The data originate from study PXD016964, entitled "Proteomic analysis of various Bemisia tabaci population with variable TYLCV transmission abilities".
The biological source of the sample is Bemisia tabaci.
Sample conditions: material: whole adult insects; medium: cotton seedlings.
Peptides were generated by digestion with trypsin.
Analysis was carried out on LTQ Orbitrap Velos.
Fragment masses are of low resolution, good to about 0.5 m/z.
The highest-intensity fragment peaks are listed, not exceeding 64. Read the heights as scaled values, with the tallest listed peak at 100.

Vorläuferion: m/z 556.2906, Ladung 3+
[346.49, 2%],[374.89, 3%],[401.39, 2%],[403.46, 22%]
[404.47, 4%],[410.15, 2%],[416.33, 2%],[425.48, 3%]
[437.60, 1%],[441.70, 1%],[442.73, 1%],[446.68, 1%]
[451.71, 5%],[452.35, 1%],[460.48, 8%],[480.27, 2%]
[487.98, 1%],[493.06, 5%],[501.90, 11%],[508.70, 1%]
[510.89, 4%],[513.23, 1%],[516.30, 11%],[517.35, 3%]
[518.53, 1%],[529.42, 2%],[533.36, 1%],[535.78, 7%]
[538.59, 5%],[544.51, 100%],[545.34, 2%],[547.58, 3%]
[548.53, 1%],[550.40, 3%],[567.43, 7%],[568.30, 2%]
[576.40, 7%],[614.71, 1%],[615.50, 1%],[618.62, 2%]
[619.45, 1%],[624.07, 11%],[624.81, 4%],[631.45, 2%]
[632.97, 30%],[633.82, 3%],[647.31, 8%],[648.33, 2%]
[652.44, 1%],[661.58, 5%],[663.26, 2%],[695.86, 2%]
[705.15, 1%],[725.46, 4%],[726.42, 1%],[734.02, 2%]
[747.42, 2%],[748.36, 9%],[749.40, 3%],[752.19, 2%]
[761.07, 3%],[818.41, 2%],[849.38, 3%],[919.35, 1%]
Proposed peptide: YRAELNATTMLGQAK 99%
Intensity explained: 32%; Bonds covered: 7 of 14; From protein: Multifunctional fusion protein (BEMITA_LOCUS764, A0A7S5HGP2); Protein's organism: Bemisia tabaci; Stretches of unproven order: Y1-N6, G12-Q13, A14-K15
What each peak is:
[346.49, 2%] = none,[374.89, 3%] = none,[401.39, 2%] = none,[403.46, 22%] = none
[404.47, 4%] = none,[410.15, 2%] = none,[416.33, 2%] = none,[425.48, 3%] = none
[437.60, 1%] = none,[441.70, 1%] = none,[442.73, 1%] = none,[446.68, 1%] = none
[451.71, 5%] = none,[452.35, 1%] = none,[460.48, 8%] = none,[480.27, 2%] = none
[487.98, 1%] = none,[493.06, 5%] = none,[501.90, 11%] = b9-H2O(2+) or y14(3+),[508.70, 1%] = none
[510.89, 4%] = b9(2+),[513.23, 1%] = none,[516.30, 11%] = y5,[517.35, 3%] = y5 13C
[518.53, 1%] = none,[529.42, 2%] = none,[533.36, 1%] = none,[535.78, 7%] = none
[538.59, 5%] = none,[544.51, 100%] = none,[545.34, 2%] = none,[547.58, 3%] = none
[548.53, 1%] = none,[550.40, 3%] = none,[567.43, 7%] = none,[568.30, 2%] = none
[576.40, 7%] = b10(2+),[614.71, 1%] = none,[615.50, 1%] = none,[618.62, 2%] = none
[619.45, 1%] = none,[624.07, 11%] = b11-H2O(2+),[624.81, 4%] = none,[631.45, 2%] = none
[632.97, 30%] = b11(2+),[633.82, 3%] = none,[647.31, 8%] = y6,[648.33, 2%] = y6 13C
[652.44, 1%] = none,[661.58, 5%] = none,[663.26, 2%] = none,[695.86, 2%] = none
[705.15, 1%] = none,[725.46, 4%] = b13(2+),[726.42, 1%] = none,[734.02, 2%] = none
[747.42, 2%] = b6,[748.36, 9%] = y7,[749.40, 3%] = y7 13C,[752.19, 2%] = none
[761.07, 3%] = none,[818.41, 2%] = b7,[849.38, 3%] = y8,[919.35, 1%] = none